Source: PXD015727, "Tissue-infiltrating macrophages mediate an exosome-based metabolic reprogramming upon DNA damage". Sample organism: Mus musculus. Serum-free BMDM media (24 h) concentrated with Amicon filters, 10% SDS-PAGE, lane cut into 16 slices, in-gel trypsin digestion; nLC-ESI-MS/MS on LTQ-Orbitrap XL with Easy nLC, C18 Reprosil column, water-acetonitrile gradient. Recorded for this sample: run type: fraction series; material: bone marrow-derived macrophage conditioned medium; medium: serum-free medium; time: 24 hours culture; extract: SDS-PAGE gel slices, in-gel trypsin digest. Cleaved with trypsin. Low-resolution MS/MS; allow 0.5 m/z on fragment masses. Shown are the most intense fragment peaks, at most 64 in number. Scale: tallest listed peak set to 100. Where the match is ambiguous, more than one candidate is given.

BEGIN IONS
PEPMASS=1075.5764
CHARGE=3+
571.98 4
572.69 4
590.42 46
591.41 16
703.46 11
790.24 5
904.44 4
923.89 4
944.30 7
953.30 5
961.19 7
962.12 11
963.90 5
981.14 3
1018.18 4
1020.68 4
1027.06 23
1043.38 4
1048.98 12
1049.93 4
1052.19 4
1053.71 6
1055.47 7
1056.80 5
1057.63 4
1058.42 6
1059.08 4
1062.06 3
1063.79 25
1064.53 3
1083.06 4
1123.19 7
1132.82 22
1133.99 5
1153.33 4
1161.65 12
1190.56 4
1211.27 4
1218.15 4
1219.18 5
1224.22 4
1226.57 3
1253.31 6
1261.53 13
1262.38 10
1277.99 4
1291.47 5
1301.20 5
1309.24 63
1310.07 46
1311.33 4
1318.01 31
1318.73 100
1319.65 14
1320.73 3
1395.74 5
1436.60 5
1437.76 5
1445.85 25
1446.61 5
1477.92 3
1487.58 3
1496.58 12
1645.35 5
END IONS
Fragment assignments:
- 1309.24: b25-H2O 2+
- 590.42: y6
- 1318.01: b25 2+
- 1445.85: b28 2+
- 1132.82: b21 2+
- 591.41: y6 isotope
- 1261.53: b24 2+
- 1496.58: b29 2+
- 962.12: b18 2+
- 703.46: y7
- 961.19: y18 2+
- 1083.06: b20 2+
- 1218.15: b23 2+
Peptide: AVINSAGYKVLTSVDQYLELVGNSLPGTTSK
Match confidence: probable
Monoisotopic mass: 3223.6976 Da | Precursor mass error: +3.0 ppm | Bond coverage: 9 of 30 | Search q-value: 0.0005 | From protein: Protein Niban 2 (Niban2, Q8R1F1) | Species: Mus musculus